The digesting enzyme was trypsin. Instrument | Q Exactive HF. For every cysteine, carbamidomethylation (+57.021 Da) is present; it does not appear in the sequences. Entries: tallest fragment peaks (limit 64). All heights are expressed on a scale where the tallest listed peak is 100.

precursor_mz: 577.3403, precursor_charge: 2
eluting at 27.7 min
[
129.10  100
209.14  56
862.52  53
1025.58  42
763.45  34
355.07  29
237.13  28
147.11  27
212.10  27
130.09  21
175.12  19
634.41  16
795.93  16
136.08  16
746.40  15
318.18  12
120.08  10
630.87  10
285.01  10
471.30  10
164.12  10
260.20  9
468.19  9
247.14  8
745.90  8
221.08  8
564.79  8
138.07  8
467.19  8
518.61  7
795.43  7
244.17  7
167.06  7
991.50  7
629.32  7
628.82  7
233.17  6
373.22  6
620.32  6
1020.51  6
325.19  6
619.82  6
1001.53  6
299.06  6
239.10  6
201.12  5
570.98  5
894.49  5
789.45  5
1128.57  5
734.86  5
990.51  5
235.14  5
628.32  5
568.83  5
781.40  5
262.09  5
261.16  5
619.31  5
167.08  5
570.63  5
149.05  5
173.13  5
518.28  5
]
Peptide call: KYVEAFLKR
How sure: 0.99
Modified residues: none
Matched intensity: 25%
Cleavages seen: 5 of 8
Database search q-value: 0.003
Neutral mass: 1152.666 Da
Fragment ions: 120.08 immonium F, 136.08 immonium Y, 175.12 y1, 373.22 b3-H2O, 568.83 p-NH3²⁺, 634.41 y5, 763.45 y6, 862.52 y7, 1025.58 y8